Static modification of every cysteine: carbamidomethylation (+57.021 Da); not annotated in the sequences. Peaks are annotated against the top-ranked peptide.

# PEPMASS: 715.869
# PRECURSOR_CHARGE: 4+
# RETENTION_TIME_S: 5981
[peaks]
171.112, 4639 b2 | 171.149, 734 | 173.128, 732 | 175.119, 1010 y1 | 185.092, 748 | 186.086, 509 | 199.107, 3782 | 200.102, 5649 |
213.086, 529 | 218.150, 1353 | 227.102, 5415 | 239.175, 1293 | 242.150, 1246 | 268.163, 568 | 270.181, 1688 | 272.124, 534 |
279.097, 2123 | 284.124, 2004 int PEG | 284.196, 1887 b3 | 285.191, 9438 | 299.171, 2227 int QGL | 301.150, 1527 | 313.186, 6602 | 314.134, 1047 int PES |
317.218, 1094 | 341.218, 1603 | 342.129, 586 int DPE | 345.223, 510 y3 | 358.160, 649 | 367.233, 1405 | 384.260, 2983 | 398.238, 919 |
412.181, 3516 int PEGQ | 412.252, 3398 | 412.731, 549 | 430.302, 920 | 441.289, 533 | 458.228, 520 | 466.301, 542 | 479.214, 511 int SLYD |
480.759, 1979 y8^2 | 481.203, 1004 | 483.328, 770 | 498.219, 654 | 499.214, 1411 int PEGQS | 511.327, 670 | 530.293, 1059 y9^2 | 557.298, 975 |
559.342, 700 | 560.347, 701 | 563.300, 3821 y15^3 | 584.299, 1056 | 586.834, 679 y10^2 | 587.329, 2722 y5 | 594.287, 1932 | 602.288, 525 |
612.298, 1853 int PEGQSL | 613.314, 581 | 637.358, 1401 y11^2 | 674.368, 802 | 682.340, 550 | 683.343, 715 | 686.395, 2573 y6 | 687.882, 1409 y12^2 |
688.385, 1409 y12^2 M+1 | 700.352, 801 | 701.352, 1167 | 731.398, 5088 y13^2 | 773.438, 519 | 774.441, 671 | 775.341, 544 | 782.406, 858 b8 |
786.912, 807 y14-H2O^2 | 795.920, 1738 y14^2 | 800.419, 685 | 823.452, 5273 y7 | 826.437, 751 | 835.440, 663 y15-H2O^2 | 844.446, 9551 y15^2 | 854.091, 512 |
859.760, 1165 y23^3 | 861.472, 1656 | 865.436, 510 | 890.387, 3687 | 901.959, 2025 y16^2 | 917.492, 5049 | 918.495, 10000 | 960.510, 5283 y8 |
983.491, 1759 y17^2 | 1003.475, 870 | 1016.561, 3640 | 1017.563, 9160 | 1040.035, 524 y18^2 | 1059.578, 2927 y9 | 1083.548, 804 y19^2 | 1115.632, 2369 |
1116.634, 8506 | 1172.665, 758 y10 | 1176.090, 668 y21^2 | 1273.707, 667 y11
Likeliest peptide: GLLPEGQSLYDPESTTIVHHVNQGLR [very high, 99%]
Chemical formula: C125H198N36O41
Monoisotopic mass: 2859.4515 Da
Intensity explained: 39%
Bonds covered: 20 of 25
Source protein: Protein translocase subunit SecA 1 (secA1, Q5LWK0)
Residues: 280-305
Neutral mass: 2859.447 Da
Order not fixed by the main ion series: G1-L2, P4-E5, G6-Q7, N22-Q23, G24-L25
Looks chimeric with: AAGIVVGSVDELVAK/2 at m/z 714.41, with b3 200.102, y2 218.150, b4 313.186, y3 317.218, b5 412.252, y4 430.302, y5 559.342, y6 674.368, y7 773.438, y9 917.492, y10 1016.561, y11 1115.632

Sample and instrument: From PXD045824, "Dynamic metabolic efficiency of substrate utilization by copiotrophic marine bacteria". Species listed for the study: Alteromonas macleodii and Ruegeria pomeroyi DSS-3. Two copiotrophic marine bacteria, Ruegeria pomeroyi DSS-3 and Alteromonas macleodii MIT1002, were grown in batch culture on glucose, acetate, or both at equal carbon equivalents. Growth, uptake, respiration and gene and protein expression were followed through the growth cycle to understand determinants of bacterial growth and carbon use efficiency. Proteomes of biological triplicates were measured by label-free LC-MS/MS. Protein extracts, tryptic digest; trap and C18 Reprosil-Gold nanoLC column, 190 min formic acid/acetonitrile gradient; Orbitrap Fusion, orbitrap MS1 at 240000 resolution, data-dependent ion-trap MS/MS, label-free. Sample conditions: strain: DSS-3; material: cells; medium: acetate. Digest: trypsin. MS instrument: Orbitrap Fusion.